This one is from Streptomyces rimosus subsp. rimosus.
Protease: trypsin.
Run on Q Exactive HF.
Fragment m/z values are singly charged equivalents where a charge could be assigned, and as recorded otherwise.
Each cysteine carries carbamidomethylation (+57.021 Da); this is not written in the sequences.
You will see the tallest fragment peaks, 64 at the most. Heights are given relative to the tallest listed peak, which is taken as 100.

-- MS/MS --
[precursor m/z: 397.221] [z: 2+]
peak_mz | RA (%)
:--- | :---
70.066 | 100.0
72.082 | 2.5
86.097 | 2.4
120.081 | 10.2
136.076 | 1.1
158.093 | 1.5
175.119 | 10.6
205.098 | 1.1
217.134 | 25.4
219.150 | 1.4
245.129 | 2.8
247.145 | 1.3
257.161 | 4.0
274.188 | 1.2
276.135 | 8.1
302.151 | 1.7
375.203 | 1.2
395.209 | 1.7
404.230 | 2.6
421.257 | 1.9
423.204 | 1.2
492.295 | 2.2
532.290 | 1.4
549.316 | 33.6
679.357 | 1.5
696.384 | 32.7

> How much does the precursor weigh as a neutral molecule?
A neutral mass of 792.427 Da follows from (m/z − 1.00728) × 2.

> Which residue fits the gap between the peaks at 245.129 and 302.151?
Taking the difference yields 57.022, in agreement with glycine (G), residue mass 57.021.

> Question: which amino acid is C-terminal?
Residue: arginine (R).

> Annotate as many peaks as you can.
175.119  y1
274.188  y2
421.257  y3
492.295  y4
549.316  y5
696.384  y6
245.129  b2
302.151  b3
158.093  y1-NH3
257.161  y2-NH3
404.230  y3-NH3
532.290  y5-NH3
679.357  y6-NH3
217.134  a2
205.098  int FG
219.150  int FV-CO
247.145  int FV
276.135  int FGA
375.203  int GAFV
423.204  int FGAF
70.066  immonium P
72.082  immonium V
120.081  immonium F

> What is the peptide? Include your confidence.
PFGAFVR (confidence 0.99)